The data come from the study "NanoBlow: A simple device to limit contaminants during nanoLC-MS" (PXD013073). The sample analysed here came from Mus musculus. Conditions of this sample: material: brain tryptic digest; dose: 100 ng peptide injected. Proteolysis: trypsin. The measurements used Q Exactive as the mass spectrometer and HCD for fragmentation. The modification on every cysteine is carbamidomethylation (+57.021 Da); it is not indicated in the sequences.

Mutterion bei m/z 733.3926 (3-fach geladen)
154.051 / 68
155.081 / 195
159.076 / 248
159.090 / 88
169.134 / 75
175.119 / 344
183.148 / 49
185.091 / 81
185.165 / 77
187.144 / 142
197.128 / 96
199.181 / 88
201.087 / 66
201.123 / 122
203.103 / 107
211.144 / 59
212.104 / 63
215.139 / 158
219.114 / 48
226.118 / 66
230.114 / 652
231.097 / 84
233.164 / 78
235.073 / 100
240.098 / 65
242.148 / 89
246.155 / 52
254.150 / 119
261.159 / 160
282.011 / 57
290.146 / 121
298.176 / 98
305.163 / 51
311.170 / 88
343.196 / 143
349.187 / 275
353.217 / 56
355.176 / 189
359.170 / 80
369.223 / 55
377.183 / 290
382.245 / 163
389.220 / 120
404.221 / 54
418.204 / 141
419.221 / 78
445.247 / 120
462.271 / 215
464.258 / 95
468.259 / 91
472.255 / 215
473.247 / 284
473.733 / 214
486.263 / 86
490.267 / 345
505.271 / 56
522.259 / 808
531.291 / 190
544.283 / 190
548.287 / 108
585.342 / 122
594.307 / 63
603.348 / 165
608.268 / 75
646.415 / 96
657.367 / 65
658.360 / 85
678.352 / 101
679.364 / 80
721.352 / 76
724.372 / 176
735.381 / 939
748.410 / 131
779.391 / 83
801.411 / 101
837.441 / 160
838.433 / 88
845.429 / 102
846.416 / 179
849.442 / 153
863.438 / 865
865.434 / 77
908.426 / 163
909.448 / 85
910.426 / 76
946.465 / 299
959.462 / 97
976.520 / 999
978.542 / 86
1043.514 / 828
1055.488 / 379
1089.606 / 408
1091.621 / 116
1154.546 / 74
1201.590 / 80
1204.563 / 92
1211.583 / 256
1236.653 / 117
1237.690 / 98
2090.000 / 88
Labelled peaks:
175.119 → y1
608.268 → y4
721.352 → y5
946.465 → y7
473.733 → y7++
1043.514 → y8
522.259 → y8++
215.139 → b2
801.411 → b8
197.128 → b2-H2O
187.144 → a2
Matches:
1. TLSLSGNQLGALPPQLCCLR (probable, 90%)
Modified residues: only the fixed ones; Elemental formula: C93H160N28O29S2; Calculated mass: 2197.1347 Da; Protein match: Leucine-rich repeat-containing protein 57 (Lrrc57, Q9D1G5); Position in protein: 112-131; Protein's organism: Mus musculus; Neutral mass: 2197.156 Da